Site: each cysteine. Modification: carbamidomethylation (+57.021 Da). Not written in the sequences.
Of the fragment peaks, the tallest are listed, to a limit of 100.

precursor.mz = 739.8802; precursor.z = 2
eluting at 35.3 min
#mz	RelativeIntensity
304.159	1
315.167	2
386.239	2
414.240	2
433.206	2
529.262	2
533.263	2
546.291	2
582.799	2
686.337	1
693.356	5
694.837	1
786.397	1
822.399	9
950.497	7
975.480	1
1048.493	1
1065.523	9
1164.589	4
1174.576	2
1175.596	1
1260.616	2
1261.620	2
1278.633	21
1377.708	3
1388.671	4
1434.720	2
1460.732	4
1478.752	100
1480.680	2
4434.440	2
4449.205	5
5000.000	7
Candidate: TVNVDKEFIEER, 99%
Chemical formula: C64H103N17O23
Precursor mass error: +3.1 ppm
Matched intensity: 86%
Measured neutral mass: 1477.746 Da
Residues the ladder does not order: E11-R12
What each peak is: 304.159 = y2, 315.167 = b3, 386.239 = a4, 414.240 = b4, 433.206 = y3, 529.262 = b5, 533.263 = y8^2+, 546.291 = y4, 582.799 = y9^2+, 693.356 = y5, 786.397 = b7, 822.399 = y6, 950.497 = y7, 1048.493 = y8-NH3, 1065.523 = y8, 1164.589 = y9, 1175.596 = b10, 1260.616 = y10-H2O, 1261.620 = y10-NH3, 1278.633 = y10, 1377.708 = y11, 1478.752 = prec

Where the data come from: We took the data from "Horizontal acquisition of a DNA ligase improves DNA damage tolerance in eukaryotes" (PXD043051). organism=Adineta vaga. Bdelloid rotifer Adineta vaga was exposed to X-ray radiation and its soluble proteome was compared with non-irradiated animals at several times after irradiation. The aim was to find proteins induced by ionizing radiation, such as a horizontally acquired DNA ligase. The sample: material: whole animal soluble protein extract. enzyme=trypsin. What were the spectra measured on? timsTOF Pro.